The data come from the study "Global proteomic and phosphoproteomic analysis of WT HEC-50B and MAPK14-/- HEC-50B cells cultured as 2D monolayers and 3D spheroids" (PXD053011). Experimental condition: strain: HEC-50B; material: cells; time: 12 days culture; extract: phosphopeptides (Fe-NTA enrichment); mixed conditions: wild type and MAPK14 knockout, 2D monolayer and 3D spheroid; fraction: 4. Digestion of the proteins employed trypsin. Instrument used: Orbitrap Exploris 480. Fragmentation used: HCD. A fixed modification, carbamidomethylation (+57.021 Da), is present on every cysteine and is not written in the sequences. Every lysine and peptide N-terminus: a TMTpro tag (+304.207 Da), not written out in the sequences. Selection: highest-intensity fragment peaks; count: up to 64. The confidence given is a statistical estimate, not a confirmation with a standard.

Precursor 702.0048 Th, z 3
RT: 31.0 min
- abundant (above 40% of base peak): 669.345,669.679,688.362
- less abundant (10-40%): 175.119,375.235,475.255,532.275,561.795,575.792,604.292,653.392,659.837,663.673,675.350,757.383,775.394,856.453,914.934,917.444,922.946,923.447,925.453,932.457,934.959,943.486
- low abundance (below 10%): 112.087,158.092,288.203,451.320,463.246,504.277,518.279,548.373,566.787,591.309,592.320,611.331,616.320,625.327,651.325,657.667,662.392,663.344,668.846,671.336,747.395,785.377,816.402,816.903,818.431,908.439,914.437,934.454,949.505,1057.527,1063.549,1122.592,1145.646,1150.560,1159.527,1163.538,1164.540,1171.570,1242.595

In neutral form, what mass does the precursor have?
Using (m/z − 1.00728) × 3, the mass is 2102.993 Da.

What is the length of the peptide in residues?
Residues: 16.

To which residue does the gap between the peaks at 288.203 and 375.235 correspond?
The step is 87.032; serine (S) has residue mass 87.032 and matches it.

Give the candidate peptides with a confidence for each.
RESSANNSVS(ph)PSESLR
Probability correct: 99%

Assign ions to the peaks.
669.679,p-H3PO4 3+ isotope
688.362,y6
669.345,p-H3PO4 3+
659.837,b10-H3PO4 2+
175.119,y1
575.792,b8 2+
757.383,y7-H3PO4
532.275,b7 2+
375.235,y3
856.453,y8-H3PO4
943.486,y9-H3PO4
475.255,b6 2+
591.309,y5
566.787,b8-H2O 2+
625.327,b9 2+
949.505,b6
747.395,b4-NH3
816.903,b13-H3PO4 2+ isotope
1057.527,y10-H3PO4
288.203,y2
158.092,y1-NH3
504.277,y4
818.431,b5-NH3
1063.549,b7
816.402,b13-H3PO4 2+
112.087,immonium R-NH3
671.336,y6-NH3
1171.570,y11-H3PO4
616.320,b9-H2O 2+

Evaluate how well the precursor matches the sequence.
Compared with the calculated m/z (702.0046), the error amounts to +0.4 ppm.

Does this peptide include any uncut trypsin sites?
1: after R1.

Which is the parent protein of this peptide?
Transducin-like enhancer protein 3 (TLE3, Q04726), residues 194 to 209.